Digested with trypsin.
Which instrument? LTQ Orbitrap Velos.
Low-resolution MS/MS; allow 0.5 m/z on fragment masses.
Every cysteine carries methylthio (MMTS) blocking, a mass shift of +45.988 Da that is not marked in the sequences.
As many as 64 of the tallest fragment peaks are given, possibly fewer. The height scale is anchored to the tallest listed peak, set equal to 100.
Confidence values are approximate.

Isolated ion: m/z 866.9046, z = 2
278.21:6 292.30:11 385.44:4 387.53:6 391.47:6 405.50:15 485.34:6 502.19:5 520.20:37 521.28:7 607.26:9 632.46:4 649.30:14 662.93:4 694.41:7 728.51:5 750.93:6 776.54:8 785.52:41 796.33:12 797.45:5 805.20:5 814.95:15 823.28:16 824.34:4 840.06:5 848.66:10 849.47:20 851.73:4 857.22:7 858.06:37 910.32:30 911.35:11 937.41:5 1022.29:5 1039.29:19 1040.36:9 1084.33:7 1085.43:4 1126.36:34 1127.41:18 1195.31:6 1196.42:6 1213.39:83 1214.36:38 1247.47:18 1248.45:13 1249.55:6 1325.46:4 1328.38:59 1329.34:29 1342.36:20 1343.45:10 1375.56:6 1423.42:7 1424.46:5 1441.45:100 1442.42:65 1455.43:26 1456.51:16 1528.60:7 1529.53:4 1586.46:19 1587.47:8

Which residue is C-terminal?
Lysine, written K.

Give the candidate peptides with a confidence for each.
YKLDSSENFEEIMK
Match confidence: high
Next best: none

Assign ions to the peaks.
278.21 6 y(2)
292.30 11 b(2)
385.44 4 unassigned
387.53 6 unassigned
391.47 6 unassigned
405.50 15 unassigned
485.34 6 unassigned
502.19 5 unassigned
520.20 37 y(4) or b(4)
521.28 7 unassigned
607.26 9 unassigned
632.46 4 unassigned
649.30 14 y(5)
662.93 4 unassigned
694.41 7 b(6)
728.51 5 unassigned
750.93 6 unassigned
776.54 8 unassigned
785.52 41 y(13)++
796.33 12 y(6)
797.45 5 y(6) M+1
805.20 5 b(7)-H2O
814.95 15 unassigned
823.28 16 b(7)
824.34 4 b(7) M+1
840.06 5 unassigned
848.66 10 unassigned
849.47 20 unassigned
851.73 4 unassigned
857.22 7 unassigned
858.06 37 p-H2O++
910.32 30 y(7)
911.35 11 y(7) M+1
937.41 5 b(8)
1022.29 5 y(8)-NH3
1039.29 19 y(8)
1040.36 9 y(8) M+1
1084.33 7 b(9)
1085.43 4 b(9) M+1
1126.36 34 y(9)
1127.41 18 y(9) M+1
1195.31 6 unassigned
1196.42 6 unassigned
1213.39 83 y(10)
1214.36 38 y(10) M+1
1247.47 18 unassigned
1248.45 13 unassigned
1249.55 6 unassigned
1325.46 4 b(11)-NH3
1328.38 59 y(11)
1329.34 29 y(11) M+1
1342.36 20 b(11)
1343.45 10 b(11) M+1
1375.56 6 unassigned
1423.42 7 y(12)-H2O
1424.46 5 unassigned
1441.45 100 y(12)
1442.42 65 y(12) M+1
1455.43 26 b(12)
1456.51 16 b(12) M+1
1528.60 7 unassigned
1529.53 4 unassigned
1586.46 19 b(13)
1587.47 8 b(13) M+1

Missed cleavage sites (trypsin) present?
1, located after K2.

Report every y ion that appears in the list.
y2, y5, y6, y7, y8, y9, y10, y11, y12 and y13.